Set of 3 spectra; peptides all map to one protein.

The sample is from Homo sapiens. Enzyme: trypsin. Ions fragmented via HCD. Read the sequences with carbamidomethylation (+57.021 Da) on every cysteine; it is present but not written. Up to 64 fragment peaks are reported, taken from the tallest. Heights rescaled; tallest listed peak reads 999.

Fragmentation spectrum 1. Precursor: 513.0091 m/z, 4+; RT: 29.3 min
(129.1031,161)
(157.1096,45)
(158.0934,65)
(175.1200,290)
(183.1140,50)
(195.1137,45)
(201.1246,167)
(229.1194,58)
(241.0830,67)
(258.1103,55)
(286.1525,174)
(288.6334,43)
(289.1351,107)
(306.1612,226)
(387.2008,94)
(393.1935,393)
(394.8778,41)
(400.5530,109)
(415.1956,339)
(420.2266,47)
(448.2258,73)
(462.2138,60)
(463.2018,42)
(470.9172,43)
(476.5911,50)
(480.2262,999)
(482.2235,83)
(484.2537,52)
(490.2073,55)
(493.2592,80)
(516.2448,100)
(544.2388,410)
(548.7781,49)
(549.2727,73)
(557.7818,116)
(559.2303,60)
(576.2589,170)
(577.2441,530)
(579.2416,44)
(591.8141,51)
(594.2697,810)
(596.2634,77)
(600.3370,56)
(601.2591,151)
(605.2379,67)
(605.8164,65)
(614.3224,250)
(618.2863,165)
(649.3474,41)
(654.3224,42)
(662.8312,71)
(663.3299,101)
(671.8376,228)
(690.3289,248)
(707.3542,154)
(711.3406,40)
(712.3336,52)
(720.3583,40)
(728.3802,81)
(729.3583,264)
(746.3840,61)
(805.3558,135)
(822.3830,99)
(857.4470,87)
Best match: REEEGKKQELDLNSSMR 99%
Fragment ions:
(129.1031,161) = unknown
(157.1096,45) = y1-H2O
(158.0934,65) = y1-NH3
(175.1200,290) = y1
(183.1140,50) = unknown
(195.1137,45) = unknown
(201.1246,167) = internal LD-CO
(229.1194,58) = internal LD
(241.0830,67) = unknown
(258.1103,55) = internal QE
(286.1525,174) = b2
(288.6334,43) = y5-H2O++
(289.1351,107) = y2-NH3
(306.1612,226) = y2
(387.2008,94) = a3
(393.1935,393) = y3
(394.8778,41) = unknown
(400.5530,109) = unknown
(415.1956,339) = b3
(420.2266,47) = b7-H2O++
(448.2258,73) = b11+++
(462.2138,60) = y4-H2O
(463.2018,42) = y4-NH3
(470.9172,43) = unknown
(476.5911,50) = unknown
(480.2262,999) = y4
(482.2235,83) = unknown
(484.2537,52) = b8-H2O++
(490.2073,55) = unknown
(493.2592,80) = b8++
(516.2448,100) = a4
(544.2388,410) = b4
(548.7781,49) = b9-H2O++
(549.2727,73) = b9-NH3++
(557.7818,116) = b9++
(559.2303,60) = unknown
(576.2589,170) = y5-H2O
(577.2441,530) = y5-NH3
(579.2416,44) = unknown
(591.8141,51) = unknown
(594.2697,810) = y5
(596.2634,77) = unknown
(600.3370,56) = unknown
(601.2591,151) = b5
(605.2379,67) = unknown
(605.8164,65) = unknown
(614.3224,250) = b10++
(618.2863,165) = unknown
(649.3474,41) = unknown
(654.3224,42) = unknown
(662.8312,71) = b11-H2O++
(663.3299,101) = b11-NH3++
(671.8376,228) = b11++
(690.3289,248) = y6-NH3
(707.3542,154) = y6
(711.3406,40) = b6-H2O
(712.3336,52) = b6-NH3
(720.3583,40) = unknown
(728.3802,81) = b12++
(729.3583,264) = b6
(746.3840,61) = unknown
(805.3558,135) = y7-NH3
(822.3830,99) = y7
(857.4470,87) = b7

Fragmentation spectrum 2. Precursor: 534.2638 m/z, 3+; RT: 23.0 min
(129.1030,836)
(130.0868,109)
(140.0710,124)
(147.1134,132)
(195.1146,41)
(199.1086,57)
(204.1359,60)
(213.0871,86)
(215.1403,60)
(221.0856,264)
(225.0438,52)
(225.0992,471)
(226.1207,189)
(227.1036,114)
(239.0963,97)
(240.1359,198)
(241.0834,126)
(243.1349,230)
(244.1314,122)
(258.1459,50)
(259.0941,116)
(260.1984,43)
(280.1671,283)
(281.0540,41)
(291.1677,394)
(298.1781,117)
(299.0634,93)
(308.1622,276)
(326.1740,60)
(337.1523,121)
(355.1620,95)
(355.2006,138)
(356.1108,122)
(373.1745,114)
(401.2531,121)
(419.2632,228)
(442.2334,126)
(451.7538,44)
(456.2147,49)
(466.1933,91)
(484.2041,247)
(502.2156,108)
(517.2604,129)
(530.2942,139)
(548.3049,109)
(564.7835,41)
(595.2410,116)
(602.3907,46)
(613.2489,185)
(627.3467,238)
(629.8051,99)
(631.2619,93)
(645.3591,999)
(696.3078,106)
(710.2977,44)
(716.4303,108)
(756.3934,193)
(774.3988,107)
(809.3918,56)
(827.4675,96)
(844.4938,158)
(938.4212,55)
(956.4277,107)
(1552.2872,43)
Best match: [-17.0265]-QTIEEDKEPEKSGK 99%
Fragment ions:
(129.1030,836) = y1-H2O
(130.0868,109) = y1-NH3
(140.0710,124) = unknown
(147.1134,132) = y1
(195.1146,41) = unknown
(199.1086,57) = unknown
(204.1359,60) = y2
(213.0871,86) = b2
(215.1403,60) = unknown
(221.0856,264) = unknown
(225.0438,52) = unknown
(225.0992,471) = unknown
(226.1207,189) = unknown
(227.1036,114) = unknown
(239.0963,97) = unknown
(240.1359,198) = unknown
(241.0834,126) = unknown
(243.1349,230) = unknown
(244.1314,122) = unknown
(258.1459,50) = unknown
(259.0941,116) = unknown
(260.1984,43) = unknown
(280.1671,283) = unknown
(281.0540,41) = unknown
(291.1677,394) = y3
(298.1781,117) = a3
(299.0634,93) = unknown
(308.1622,276) = b3-H2O
(326.1740,60) = b3
(337.1523,121) = unknown
(355.1620,95) = internal EDK-H2O
(355.2006,138) = internal KEP
(356.1108,122) = unknown
(373.1745,114) = internal EDK
(401.2531,121) = y4-H2O
(419.2632,228) = y4
(442.2334,126) = internal PEKS
(451.7538,44) = y8++
(456.2147,49) = unknown
(466.1933,91) = unknown
(484.2041,247) = unknown
(502.2156,108) = internal EEDK
(517.2604,129) = unknown
(530.2942,139) = y5-H2O
(548.3049,109) = y5
(564.7835,41) = y10-H2O++
(595.2410,116) = unknown
(602.3907,46) = unknown
(613.2489,185) = unknown
(627.3467,238) = y6-H2O
(629.8051,99) = y11-NH3++
(631.2619,93) = unknown
(645.3591,999) = y6
(696.3078,106) = unknown
(710.2977,44) = unknown
(716.4303,108) = unknown
(756.3934,193) = y7-H2O
(774.3988,107) = y7
(809.3918,56) = unknown
(827.4675,96) = unknown
(844.4938,158) = unknown
(938.4212,55) = b8-H2O
(956.4277,107) = b8
(1552.2872,43) = unknown

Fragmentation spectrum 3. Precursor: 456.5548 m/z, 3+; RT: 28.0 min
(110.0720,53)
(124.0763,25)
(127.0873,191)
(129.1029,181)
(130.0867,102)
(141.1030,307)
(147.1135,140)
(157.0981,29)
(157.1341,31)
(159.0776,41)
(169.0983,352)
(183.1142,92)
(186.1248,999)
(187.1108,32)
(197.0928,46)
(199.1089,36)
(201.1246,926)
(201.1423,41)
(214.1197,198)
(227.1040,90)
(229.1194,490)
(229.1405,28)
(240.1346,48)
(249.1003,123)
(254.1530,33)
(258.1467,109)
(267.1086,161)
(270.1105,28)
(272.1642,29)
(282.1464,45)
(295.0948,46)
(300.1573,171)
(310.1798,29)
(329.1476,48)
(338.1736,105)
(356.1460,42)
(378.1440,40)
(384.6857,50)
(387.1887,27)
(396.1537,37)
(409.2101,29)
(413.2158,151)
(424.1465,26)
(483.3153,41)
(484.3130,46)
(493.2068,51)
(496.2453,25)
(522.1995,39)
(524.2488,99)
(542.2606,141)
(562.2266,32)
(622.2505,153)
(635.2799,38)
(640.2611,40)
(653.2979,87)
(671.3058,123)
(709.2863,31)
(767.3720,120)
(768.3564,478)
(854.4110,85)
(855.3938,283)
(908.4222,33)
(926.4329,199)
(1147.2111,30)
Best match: NVDLASPEEHQ[+0.9840]K 99%
Fragment ions:
(110.0720,53) = H immonium
(124.0763,25) = unknown
(127.0873,191) = unknown
(129.1029,181) = y1-H2O
(130.0867,102) = y1-NH3
(141.1030,307) = unknown
(147.1135,140) = y1
(157.0981,29) = unknown
(157.1341,31) = unknown
(159.0776,41) = internal AS
(169.0983,352) = unknown
(183.1142,92) = unknown
(186.1248,999) = a2
(187.1108,32) = unknown
(197.0928,46) = b2-NH3
(199.1089,36) = internal PE-CO
(201.1246,926) = internal DL-CO
(201.1423,41) = unknown
(214.1197,198) = b2
(227.1040,90) = internal PE
(229.1194,490) = internal DL
(229.1405,28) = unknown
(240.1346,48) = unknown
(249.1003,123) = internal EH-H2O
(254.1530,33) = internal LAS-H2O
(258.1467,109) = y2-H2O
(267.1086,161) = internal EH
(270.1105,28) = unknown
(272.1642,29) = internal LAS
(282.1464,45) = unknown
(295.0948,46) = unknown
(300.1573,171) = internal DLA
(310.1798,29) = unknown
(329.1476,48) = b3
(338.1736,105) = unknown
(356.1460,42) = internal PEE
(378.1440,40) = internal EEH-H2O
(384.6857,50) = y6++
(387.1887,27) = internal DLAS
(396.1537,37) = internal EEH
(409.2101,29) = unknown
(413.2158,151) = y3
(424.1465,26) = unknown
(483.3153,41) = unknown
(484.3130,46) = unknown
(493.2068,51) = internal PEEH
(496.2453,25) = b5-NH3
(522.1995,39) = unknown
(524.2488,99) = y4-H2O
(542.2606,141) = y4
(562.2266,32) = unknown
(622.2505,153) = internal PEEHQ[+0.9840]
(635.2799,38) = unknown
(640.2611,40) = unknown
(653.2979,87) = y5-H2O
(671.3058,123) = y5
(709.2863,31) = unknown
(767.3720,120) = unknown
(768.3564,478) = y6
(854.4110,85) = unknown
(855.3938,283) = y7
(908.4222,33) = y8-H2O
(926.4329,199) = y8
(1147.2111,30) = unknown

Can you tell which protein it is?
Protein PALS1 (PALS1, Q8N3R9).

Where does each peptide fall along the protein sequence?
NVDLASPEEHQK (20-31), REEEGKKQELDLNSSMR (70-86), QTIEEDKEPEKSGK (421-434).

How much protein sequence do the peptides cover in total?
covered=43; length=675 residues; coverage=6%